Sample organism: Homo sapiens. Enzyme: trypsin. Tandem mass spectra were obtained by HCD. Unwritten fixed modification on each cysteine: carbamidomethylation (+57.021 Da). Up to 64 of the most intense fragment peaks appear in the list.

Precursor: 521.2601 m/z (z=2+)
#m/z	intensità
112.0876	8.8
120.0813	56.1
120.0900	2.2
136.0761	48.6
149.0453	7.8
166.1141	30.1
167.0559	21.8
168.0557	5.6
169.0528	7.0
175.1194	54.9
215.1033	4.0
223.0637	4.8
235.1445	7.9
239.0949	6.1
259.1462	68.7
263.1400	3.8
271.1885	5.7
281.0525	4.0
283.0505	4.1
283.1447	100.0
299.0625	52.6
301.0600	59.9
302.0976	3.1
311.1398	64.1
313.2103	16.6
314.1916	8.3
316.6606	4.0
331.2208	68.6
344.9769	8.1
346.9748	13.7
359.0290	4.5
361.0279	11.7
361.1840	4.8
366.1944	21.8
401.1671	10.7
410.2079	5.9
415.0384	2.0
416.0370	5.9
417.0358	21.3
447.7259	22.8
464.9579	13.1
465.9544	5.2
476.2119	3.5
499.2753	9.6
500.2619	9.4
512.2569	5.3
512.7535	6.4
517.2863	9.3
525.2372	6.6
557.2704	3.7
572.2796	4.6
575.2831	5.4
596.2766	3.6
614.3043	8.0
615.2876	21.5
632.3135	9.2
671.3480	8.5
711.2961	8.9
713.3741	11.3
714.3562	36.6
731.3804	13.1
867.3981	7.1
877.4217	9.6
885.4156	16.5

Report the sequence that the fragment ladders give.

Precursor: m/z 521.2601; charge: 2+; neutral mass: 1040.506 Da.

y-ion series, C-terminus onward, starting at 19.018 (water plus a proton):
y1 175.1194: +156.1016 = R
y2 331.2208: +156.1014 = R
y 517.2863: +186.0655 = maybe W, or A + D, or E + G; order not shown
y 632.3135: +115.0272 = D
y 731.3804: +99.0669 = V
Between the last y ion and the whole peptide (MH+): 310.13 = maybe F + Y; order not shown

b-ion ladder, read starting at the N-terminus, from a single proton (1.007):
b2 311.1398: +310.1325 = maybe F + Y; order not shown
b3 410.2079: +99.0681 = V
b4 525.2372: +115.0293 = D
b5 596.2766: +71.0394 = A
b6 711.2961: +115.0195 = D
b7 867.3981: +156.1020 = R
MH+ - H2O - last b ion: 156.10 = R

These singly charged ions give only part of the sequence: {310.1325}VDADRR.

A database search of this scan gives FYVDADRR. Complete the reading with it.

- FY: calculated 310.132, observed 310.1325
The whole peptide comes to 1040.504 Da, against 1040.506 measured.

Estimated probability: 0.99
Annotated peaks: 112.0876 (immonium R-NH3) | 120.0813 (immonium F) | 136.0761 (immonium Y) | 175.1194 (y1) | 215.1033 (int(VD)) | 235.1445 (int(YV-CO)) | 259.1462 (y4++) | 263.1400 (int(YV)) | 283.1447 (a2) | 302.0976 (int(DAD)) | 311.1398 (b2) | 313.2103 (y2-H2O) | 314.1916 (y2-NH3) | 316.6606 (y5++) | 331.2208 (y2) | 366.1944 (y6++) | 401.1671 (int(VDAD)) | 410.2079 (b3) | 447.7259 (y7++) | 499.2753 (y4-H2O) | 500.2619 (y4-NH3) | 512.2569 (p-H2O++) | 512.7535 (p-H2O++ 13C) | 517.2863 (y4) | 525.2372 (b4) | 596.2766 (b5) | 614.3043 (y5-H2O) | 615.2876 (y5-NH3) | 632.3135 (y5) | 711.2961 (b6) | 713.3741 (y6-H2O) | 714.3562 (y6-NH3) | 731.3804 (y6) | 867.3981 (b7) | 877.4217 (y7-NH3)